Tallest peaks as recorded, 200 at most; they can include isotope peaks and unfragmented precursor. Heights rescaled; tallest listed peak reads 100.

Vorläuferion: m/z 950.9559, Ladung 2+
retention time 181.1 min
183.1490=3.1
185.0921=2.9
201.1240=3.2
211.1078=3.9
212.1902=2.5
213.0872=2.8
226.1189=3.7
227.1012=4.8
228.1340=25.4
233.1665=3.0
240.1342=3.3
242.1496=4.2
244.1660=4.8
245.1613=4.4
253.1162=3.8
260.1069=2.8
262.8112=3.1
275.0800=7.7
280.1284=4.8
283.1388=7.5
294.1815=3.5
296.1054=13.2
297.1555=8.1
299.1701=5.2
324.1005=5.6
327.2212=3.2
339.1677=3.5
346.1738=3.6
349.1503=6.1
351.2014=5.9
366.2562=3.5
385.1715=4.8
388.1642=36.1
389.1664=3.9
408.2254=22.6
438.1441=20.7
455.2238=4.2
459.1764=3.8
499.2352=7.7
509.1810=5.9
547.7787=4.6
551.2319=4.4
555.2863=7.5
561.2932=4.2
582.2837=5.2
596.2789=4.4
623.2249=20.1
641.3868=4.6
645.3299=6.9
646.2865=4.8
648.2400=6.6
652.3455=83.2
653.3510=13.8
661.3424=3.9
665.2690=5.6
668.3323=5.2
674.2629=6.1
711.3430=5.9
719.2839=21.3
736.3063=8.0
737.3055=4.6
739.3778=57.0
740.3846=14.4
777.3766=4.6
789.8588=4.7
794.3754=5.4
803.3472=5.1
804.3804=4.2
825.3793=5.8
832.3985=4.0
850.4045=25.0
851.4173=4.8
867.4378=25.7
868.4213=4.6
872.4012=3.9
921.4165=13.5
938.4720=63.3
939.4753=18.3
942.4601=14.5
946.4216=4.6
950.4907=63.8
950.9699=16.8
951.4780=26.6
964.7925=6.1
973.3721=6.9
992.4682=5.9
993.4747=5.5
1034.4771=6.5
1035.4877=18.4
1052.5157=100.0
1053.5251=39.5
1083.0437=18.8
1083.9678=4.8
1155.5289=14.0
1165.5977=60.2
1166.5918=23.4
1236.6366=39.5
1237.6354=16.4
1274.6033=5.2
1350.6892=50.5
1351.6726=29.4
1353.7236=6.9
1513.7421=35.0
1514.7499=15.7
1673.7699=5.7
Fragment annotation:
internal SP: 185.0921
b2-NH3: 211.1078
b2: 228.1340
internal NC[+57.0215]: 275.0800
y2: 294.1815
internal C[+57.0215]Y-CO: 296.1054
internal NAL: 299.1701
internal C[+57.0215]Y: 324.1005
internal YNA: 349.1503
y3: 351.2014
b3: 388.1642
b3 13C: 389.1664
y4: 408.2254
internal NC[+57.0215]Y: 438.1441
internal C[+57.0215]YNA: 509.1810
b4: 551.2319
y5: 555.2863
b5-NH3: 648.2400
y6: 652.3455
y6 13C: 653.3510
b5: 665.2690
b6-NH3: 719.2839
b6: 736.3063
b6 13C: 737.3055
y7: 739.3778
y7 13C: 740.3846
y8-NH3: 850.4045
y8: 867.4378
y9: 938.4720
y9 13C: 939.4753
b9: 1034.4771
y10-NH3: 1035.4877
y10: 1052.5157
y10 13C: 1053.5251
y11: 1165.5977
y11 13C: 1166.5918
y12: 1236.6366
y12 13C: 1237.6354
y13: 1350.6892
y14: 1513.7421
y14 13C: 1514.7499
y15: 1673.7699
Assignment: INC[+57.0215]YNALNAQSPFGGFK
Match confidence: 99%
PTMs: carbamidomethylation on C3; Calculated monoisotopic mass: 1899.8938 Da; Precursor error: +1.8 ppm; Explained intensity: 67%; Taxon: Homo sapiens; Neutral mass: 1899.897 Da; Order not fixed by the main ion series: I1-N2, F16-K17

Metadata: This sample is of Homo sapiens origin. Fragmentation was done with HCD.